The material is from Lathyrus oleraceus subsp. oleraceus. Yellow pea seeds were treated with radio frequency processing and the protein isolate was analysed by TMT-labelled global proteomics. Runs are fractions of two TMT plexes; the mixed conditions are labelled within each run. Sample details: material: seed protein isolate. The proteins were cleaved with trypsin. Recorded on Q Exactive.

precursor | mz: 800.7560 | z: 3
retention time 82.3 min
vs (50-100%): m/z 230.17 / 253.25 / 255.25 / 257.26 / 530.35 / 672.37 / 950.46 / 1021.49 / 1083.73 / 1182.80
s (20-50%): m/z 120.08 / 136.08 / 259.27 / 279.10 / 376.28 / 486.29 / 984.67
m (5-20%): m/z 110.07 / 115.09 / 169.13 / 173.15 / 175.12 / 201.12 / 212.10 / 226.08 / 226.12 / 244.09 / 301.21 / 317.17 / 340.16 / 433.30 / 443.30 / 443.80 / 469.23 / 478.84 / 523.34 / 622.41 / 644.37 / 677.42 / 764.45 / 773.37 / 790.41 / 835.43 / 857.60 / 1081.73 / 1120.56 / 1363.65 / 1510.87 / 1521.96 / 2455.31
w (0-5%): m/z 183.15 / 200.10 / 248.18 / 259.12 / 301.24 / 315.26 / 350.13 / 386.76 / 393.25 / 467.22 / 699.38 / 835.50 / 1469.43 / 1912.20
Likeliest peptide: [+229.1629]-AANWYDAVSSSLAASFPGK[+229.1629] (0.99)
Elemental formula: C104[13C]8H168N24[15N]2O32; Theoretical neutral mass: 2399.2527 Da; Mass error: -2.7 ppm; Share of listed intensity explained: 48%; Bond coverage: 13 of 18; Precursor neutral mass: 2399.246 Da; Residues whose order the peaks leave open: A2-N3, S9-A13
Fragment matches:
m/z 120.08: imm F
m/z 136.08: imm Y
m/z 201.12: int. SL
m/z 230.17: cleaved tag
m/z 279.10: int. YD
m/z 301.21: b1
m/z 350.13: int. YDA
m/z 376.28: y1
m/z 433.30: y2
m/z 486.29: b3
m/z 530.35: y3
m/z 644.37: a4
m/z 672.37: b4
m/z 677.42: y4
m/z 764.45: y5
m/z 835.43: b5
m/z 835.50: y6
m/z 950.46: b6
m/z 1021.49: b7
m/z 1120.56: b8
m/z 1363.65: b11-H2O